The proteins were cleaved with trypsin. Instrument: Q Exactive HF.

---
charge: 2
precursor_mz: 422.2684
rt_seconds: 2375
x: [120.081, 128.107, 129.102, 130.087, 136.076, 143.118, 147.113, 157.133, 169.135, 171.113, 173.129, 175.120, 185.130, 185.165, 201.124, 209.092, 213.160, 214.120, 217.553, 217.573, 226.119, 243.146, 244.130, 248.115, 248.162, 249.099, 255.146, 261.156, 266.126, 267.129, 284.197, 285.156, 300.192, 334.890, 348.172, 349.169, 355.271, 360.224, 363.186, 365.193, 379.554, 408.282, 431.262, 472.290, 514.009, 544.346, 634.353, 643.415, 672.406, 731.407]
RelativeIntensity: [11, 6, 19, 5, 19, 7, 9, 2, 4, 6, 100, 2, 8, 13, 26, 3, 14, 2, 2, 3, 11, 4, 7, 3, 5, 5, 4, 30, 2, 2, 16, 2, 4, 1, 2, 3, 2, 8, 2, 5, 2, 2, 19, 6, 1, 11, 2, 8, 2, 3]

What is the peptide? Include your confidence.
SLVIAVNK
Certainty: confident
Other candidates: none found

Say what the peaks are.
147.113: y1
261.156: y2
360.224: y3
431.262: y4
544.346: y5
643.415: y6
201.124: b2
300.192: b3
129.102: y1-H2O
130.087: y1-NH3
243.146: y2-H2O
244.130: y2-NH3
173.129: a2
143.118: int AV-CO
157.133: int IA-CO
171.113: int AV
185.130: int IA
185.165: int LV-CO
213.160: int LV
214.120: int VN
284.197: int VIA
285.156: int AVN

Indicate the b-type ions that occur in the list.
b2 and b3.

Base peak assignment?
The peak at m/z 173.129 is the ion a2, which here means the first 2 residues (SL), charge 1+, minus CO.

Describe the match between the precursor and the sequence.
Calc. m/z 422.2686, error -0.4 ppm.

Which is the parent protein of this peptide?
GTPase Der (der, B4EZS9, Proteus mirabilis), residues 321 to 328.